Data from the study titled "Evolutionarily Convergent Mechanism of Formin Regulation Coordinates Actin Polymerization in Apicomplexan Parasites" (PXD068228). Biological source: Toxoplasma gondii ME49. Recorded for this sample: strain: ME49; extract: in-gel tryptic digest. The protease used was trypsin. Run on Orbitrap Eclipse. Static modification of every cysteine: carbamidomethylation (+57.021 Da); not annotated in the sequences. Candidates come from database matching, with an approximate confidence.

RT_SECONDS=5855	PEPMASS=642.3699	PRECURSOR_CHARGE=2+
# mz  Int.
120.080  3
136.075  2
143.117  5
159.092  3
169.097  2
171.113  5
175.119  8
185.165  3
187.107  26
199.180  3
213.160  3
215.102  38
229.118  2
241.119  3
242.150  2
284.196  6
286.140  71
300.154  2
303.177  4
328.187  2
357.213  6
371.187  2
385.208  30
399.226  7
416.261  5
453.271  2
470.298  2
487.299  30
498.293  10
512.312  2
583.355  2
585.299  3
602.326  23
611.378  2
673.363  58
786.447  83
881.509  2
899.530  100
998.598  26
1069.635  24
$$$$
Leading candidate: DVAVLLADALQR (0.99)
Mass error: +0.6 ppm; Order not fixed by the main ion series: D1-V2
Fragment matches: y8 899.530, y7 786.447, b3 286.140, y6 673.363, b2 215.102, b4 385.208, y4 487.299, a2 187.107, y9 998.598, y10 1069.635, y5 602.326, b5 498.293, y1 175.119, a4 357.213, internal AVL 284.196, y3 416.261, internal VA 171.113, internal VA-28 143.117, y2 303.177, internal VL-28 185.165, y5-17 585.299, internal VL 213.160, b6 611.378, a5 470.298, internal LQ 242.150, internal LAD 300.154